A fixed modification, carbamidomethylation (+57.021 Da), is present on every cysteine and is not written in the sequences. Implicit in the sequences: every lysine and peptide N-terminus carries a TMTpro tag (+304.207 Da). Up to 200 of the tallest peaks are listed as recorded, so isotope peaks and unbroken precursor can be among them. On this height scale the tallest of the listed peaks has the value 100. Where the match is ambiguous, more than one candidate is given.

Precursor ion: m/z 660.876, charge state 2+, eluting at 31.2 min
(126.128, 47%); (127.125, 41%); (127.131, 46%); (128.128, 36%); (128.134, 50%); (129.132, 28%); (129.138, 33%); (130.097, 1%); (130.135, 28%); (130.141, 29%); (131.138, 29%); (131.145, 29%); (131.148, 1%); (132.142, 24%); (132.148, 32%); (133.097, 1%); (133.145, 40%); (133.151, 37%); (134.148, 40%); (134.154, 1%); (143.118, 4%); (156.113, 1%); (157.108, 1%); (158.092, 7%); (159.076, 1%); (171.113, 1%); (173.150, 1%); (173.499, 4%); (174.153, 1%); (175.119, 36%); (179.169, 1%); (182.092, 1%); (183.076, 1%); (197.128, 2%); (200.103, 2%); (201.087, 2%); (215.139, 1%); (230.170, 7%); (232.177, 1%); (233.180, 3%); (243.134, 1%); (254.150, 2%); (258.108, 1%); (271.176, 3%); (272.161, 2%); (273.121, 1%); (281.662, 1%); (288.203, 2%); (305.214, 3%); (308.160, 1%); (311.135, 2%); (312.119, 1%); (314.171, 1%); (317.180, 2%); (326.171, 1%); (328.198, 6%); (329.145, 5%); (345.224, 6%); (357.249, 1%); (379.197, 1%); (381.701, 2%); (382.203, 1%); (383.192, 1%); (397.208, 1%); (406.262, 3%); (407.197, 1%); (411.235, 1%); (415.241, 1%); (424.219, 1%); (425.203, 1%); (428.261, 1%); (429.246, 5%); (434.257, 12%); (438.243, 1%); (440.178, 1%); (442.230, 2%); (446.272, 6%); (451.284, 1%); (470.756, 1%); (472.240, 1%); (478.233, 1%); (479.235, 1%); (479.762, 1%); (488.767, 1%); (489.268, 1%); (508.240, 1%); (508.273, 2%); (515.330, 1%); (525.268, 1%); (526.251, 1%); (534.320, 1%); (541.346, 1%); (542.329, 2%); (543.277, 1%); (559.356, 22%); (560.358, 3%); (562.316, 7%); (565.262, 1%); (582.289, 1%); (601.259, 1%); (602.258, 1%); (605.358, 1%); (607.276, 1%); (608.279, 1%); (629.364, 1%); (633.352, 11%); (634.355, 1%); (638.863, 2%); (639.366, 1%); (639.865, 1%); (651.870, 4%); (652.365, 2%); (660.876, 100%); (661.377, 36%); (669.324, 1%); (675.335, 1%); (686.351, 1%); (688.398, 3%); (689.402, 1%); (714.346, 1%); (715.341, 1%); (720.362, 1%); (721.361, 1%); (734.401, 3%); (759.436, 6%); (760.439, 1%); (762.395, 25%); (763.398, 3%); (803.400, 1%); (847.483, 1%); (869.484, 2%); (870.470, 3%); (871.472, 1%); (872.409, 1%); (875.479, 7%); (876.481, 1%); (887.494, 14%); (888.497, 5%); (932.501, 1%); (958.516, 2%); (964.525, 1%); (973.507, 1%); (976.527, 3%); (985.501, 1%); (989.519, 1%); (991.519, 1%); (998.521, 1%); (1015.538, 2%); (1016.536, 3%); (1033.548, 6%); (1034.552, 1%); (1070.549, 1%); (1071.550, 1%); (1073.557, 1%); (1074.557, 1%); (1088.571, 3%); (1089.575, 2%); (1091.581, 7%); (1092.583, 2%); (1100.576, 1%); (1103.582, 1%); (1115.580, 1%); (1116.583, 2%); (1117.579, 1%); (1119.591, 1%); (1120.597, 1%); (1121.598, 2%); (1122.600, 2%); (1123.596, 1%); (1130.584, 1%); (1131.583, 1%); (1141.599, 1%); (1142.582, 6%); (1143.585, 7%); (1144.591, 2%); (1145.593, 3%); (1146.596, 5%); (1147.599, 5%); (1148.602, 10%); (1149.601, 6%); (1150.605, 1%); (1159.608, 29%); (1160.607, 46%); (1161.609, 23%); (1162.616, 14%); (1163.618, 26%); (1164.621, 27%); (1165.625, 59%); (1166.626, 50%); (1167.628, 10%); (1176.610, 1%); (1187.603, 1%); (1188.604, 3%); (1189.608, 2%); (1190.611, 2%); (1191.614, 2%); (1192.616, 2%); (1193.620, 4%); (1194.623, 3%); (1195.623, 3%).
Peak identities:
* 175.119 = y1+
* 288.203 = y2+
* 345.224 = y3+
* 446.272 = y4+
* 559.356 = y5+
* 688.398 = y6+
* 759.436 = y7+
* 887.494 = y8+
* 434.257 = b1+
* 562.316 = b2+
* 633.352 = b3+
* 762.395 = b4+
* 875.479 = b5+
* 976.527 = b6+
* 1033.548 = b7+
* 157.108 = y1-H2O+
* 158.092 = y1-NH3+
* 271.176 = y2-NH3+
* 328.198 = y3-NH3+
* 428.261 = y4-H2O+
* 429.246 = y4-NH3+
* 541.346 = y5-H2O+
* 542.329 = y5-NH3+
* 869.484 = y8-H2O+
* 870.470 = y8-NH3+
* 958.516 = b6-H2O+
* 1015.538 = b7-H2O+
* 406.262 = a1+
* 534.320 = a2+
* 605.358 = a3+
* 734.401 = a4+
* 847.483 = a5+
* 651.870 = parent-H2O++
* 660.876 = parent++
* 254.150 = int. LTG-H2O
* 272.161 = int. LTG
* 311.135 = int. QAE-H2O
* 314.171 = int. AEL
* 329.145 = int. QAE
* 442.230 = int. QAEL
* 305.214 = tag ion
* 126.128 = reporter
* 127.125 = reporter
* 127.131 = reporter
* 128.128 = reporter
* 128.134 = reporter
* 129.132 = reporter
* 129.138 = reporter
* 130.135 = reporter
* 130.141 = reporter
* 131.138 = reporter
* 131.145 = reporter
* 131.148 = reporter
* 132.142 = reporter
* 132.148 = reporter
* 133.145 = reporter
* 133.151 = reporter
* 134.148 = reporter
* 134.154 = reporter
* 560.358 = y5+ isotope
* 634.355 = b3+ isotope
* 661.377 = parent++ isotope
* 689.402 = y6+ isotope
* 760.439 = y7+ isotope
* 763.398 = b4+ isotope
* 871.472 = y8-NH3+ isotope
* 876.481 = b5+ isotope
* 888.497 = y8+ isotope
* 1034.552 = b7+ isotope
Proposed sequence: EQAELTGIR
Confidence: very high, 99%
Lower-ranked matches: none close
Modified residues: only the fixed ones | Formula: C50[13C]7H98N14[15N]2O19 | Matched intensity: 67% | Backbone bonds with an ion: 8 of 8 | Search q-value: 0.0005 | Protein match: Serine/threonine-protein phosphatase PGAM5, mitochondrial (Pgam5, Q562B5) | Position in protein: 125-133 | Organism: Rattus norvegicus | Neutral mass: 1319.737 Da | Order taken from the database: none

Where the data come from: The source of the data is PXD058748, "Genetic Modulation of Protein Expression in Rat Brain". The sample was sourced from Rattus norvegicus. Conditions of this sample: material: whole brain. The proteins were cleaved with trypsin. Spectra were recorded on Orbitrap Fusion using HCD fragmentation.